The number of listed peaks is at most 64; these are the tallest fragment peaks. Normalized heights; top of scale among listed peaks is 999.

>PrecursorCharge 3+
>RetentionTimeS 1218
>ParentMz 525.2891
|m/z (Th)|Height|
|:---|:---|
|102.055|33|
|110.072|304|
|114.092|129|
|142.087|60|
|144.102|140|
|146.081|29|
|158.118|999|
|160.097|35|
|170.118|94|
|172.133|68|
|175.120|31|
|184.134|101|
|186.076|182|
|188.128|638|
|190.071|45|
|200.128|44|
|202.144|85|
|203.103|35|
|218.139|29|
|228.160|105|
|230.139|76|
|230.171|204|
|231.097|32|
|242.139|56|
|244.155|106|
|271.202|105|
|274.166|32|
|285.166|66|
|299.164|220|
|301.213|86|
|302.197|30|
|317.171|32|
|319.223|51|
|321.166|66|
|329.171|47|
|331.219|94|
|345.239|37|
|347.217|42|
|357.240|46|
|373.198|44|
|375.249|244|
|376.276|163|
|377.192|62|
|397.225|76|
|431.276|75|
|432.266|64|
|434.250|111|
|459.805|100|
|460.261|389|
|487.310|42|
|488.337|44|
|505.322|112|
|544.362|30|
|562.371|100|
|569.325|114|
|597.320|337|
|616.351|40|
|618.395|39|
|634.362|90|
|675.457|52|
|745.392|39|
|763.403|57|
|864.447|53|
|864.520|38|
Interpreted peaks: 376.276 y1 +K(tmt), 505.322 y2 +E, 634.362 y3 +E, 763.403 y4 +E, 864.447 y5 +T, 331.219 b1 +(tmt)-T, 460.261 b2 +E, 597.320 b3 +H, 299.164 b3 2+, 487.310 y2-H2O, 244.155 y2-H2O 2+, 616.351 y3-H2O, 745.392 y4-H2O, 373.198 y4-H2O 2+, 397.225 b5-H2O 2+, 432.266 a2, 569.325 a3, 102.055 imm E, 110.072 imm H, 230.171 whole tag
Candidate sequences: {"(tmt)-TEHLTEEEK(tmt)": "firm, 99%"}
PTMs: a TMT 6/10/11-plex tag on the N-terminus and a TMT 6/10/11-plex tag on K9 | Molecular formula: C62[13C]8H114N14[15N]2O24 | Bonds covered: 8 of 8 | Protein match: Ankyrin repeat domain-containing protein 13A (Ankrd13a, Q80UP5) | Protein's organism: Mus musculus | Neutral mass: 1572.845 Da

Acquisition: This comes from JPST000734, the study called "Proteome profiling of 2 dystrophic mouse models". The specimen is from Mus musculus. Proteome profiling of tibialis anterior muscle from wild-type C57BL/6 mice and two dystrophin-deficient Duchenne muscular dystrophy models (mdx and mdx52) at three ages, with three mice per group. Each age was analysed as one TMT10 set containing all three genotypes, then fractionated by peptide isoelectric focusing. The sample: strain: C57BL/6 background; material: tibialis anterior muscle; health: mixed: healthy and Duchenne muscular dystrophy models; multiplexed genotypes: wild type, mdx, mdx52 (3 mice each); fraction: IEF fraction 49. The peptides result from digestion with trypsin. Acquisition: HCD on Q Exactive.